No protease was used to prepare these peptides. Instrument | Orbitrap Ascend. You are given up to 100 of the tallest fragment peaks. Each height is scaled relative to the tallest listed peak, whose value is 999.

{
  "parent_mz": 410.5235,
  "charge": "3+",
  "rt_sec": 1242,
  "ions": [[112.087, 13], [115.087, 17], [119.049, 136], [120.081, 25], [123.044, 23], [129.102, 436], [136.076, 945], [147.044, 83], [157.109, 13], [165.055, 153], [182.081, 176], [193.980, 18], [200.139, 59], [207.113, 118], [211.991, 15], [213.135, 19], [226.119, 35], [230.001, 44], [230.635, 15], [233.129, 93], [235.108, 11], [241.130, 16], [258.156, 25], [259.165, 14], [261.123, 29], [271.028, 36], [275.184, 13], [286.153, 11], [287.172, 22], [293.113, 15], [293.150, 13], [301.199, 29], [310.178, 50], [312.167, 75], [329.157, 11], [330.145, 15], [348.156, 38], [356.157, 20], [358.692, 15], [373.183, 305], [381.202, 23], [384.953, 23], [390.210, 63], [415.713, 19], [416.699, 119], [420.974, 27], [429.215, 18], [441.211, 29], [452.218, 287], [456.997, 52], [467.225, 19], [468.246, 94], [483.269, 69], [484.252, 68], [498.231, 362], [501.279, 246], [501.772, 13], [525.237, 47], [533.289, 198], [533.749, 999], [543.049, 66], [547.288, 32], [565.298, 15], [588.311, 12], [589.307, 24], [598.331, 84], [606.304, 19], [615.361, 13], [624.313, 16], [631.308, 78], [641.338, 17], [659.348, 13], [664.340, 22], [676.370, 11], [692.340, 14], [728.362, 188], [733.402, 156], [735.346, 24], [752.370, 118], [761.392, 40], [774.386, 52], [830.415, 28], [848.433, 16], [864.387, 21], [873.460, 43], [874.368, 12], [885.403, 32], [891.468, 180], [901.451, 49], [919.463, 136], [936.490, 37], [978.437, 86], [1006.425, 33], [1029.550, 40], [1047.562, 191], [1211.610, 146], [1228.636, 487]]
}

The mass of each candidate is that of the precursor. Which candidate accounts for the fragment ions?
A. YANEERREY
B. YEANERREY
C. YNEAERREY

A, namely YANEERREY.

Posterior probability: 0.99
Peaks accounted for: 182.081 (y_1), 467.225 (y_3), 312.167 (y_4^2+), 752.370 (y_5), 441.211 (y_6^2+), 498.231 (y_7^2+), 533.749 (y_8^2+), 235.108 (b_2), 293.113 (y_2-18), 606.304 (y_4-17), 735.346 (y_5-17), 864.387 (y_6-17), 978.437 (y_7-17), 525.237 (y_8-17^2+), 207.113 (a_2), 112.087 (imm. R-17), 136.076 (imm. Y)
Further peaks fit a co-eluting peptide: RTDKPYSAKY/3 at m/z 410.22, with 258.156 (b_2), 310.178 (y_2), 373.183 (b_3), 468.246 (y_4), 501.279 (b_4), 598.331 (b_5), 631.308 (y_5), 728.362 (y_6), 761.392 (b_6), 848.433 (b_7), 919.463 (b_8), 1047.562 (b_9)